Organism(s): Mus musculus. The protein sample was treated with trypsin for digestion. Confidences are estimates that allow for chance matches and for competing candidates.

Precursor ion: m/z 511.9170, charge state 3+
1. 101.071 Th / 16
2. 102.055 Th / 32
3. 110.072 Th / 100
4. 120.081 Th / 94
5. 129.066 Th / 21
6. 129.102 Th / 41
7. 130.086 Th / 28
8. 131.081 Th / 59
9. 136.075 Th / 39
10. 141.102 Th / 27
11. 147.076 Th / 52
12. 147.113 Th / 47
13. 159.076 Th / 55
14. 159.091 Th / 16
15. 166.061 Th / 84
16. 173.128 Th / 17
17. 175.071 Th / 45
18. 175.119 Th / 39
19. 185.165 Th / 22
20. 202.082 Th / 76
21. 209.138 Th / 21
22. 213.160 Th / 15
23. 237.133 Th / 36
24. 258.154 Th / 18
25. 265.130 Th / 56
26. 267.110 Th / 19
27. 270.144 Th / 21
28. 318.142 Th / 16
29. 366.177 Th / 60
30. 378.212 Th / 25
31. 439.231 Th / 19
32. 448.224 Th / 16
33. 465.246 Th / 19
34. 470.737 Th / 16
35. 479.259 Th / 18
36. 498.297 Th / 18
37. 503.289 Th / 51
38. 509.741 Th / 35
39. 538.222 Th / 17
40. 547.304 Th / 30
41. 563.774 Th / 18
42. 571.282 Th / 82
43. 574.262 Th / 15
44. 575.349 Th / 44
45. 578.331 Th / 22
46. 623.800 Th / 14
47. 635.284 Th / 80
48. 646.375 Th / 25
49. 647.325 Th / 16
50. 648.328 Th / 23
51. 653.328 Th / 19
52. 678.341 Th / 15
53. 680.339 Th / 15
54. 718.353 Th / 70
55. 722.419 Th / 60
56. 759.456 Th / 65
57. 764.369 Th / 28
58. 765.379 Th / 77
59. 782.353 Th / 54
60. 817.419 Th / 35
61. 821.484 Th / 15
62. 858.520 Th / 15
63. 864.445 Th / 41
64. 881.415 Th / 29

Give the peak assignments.
175.119: y1 +R
538.222: y4 +SEM(+15.99)
635.284: y5 +P
318.142: y5++
782.353: y6 +F
881.415: y7 +V
509.741: y8++ +H
574.262: y9++ +E
623.800: y10++ +V
680.339: y11++ +I
175.071: b2 +SS
653.328: b6
258.154: y2-CH4SO
571.282: y5-CH4SO
718.353: y6-CH4SO
817.419: y7-CH4SO
270.144: b3-H2O
147.076: a2
366.177: internal VEH
465.246: internal VEHV
479.259: internal IVEH
102.055: imm(E)
110.072: imm(H)
120.081: imm(F)

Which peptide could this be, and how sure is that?
- SSIVEHVFPSEM(+15.99)R 99%